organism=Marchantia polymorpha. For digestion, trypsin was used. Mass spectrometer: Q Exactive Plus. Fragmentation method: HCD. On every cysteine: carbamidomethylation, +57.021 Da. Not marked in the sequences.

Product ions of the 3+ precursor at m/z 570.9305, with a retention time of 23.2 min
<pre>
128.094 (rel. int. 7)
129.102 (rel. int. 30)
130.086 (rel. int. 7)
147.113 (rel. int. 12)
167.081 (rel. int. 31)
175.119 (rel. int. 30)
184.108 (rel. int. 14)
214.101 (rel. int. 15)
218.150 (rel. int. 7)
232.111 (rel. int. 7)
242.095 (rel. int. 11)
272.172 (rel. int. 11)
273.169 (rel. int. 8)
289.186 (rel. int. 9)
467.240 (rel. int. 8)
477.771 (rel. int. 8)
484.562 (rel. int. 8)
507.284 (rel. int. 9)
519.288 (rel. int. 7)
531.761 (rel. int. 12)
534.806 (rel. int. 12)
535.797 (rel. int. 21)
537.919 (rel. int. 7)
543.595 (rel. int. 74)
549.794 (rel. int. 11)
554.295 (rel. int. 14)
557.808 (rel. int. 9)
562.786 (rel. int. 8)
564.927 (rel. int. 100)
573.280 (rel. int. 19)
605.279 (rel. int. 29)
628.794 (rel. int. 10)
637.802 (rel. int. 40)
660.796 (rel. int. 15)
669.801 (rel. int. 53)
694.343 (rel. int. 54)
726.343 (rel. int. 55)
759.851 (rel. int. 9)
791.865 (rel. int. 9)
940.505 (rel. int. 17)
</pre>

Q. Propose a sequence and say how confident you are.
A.
1) QMLEM[+15.9949]EREEESKR [near certain]

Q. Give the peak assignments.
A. y1 = 175.12; a2 = 232.11; b2-H2O = 242.10; y7^2 = 467.24; y11^3 = 484.56; y4 = 519.29; y8^2 = 531.76; precursor-H2O^3 = 564.93; y9-CH4SO^2 = 573.28; y9^2 = 605.28; y10-CH4SO^2 = 637.80; y10-H2O^2 = 660.80; y10^2 = 669.80; y11-CH4SO^2 = 694.34; y11^2 = 726.34; y12^2 = 791.87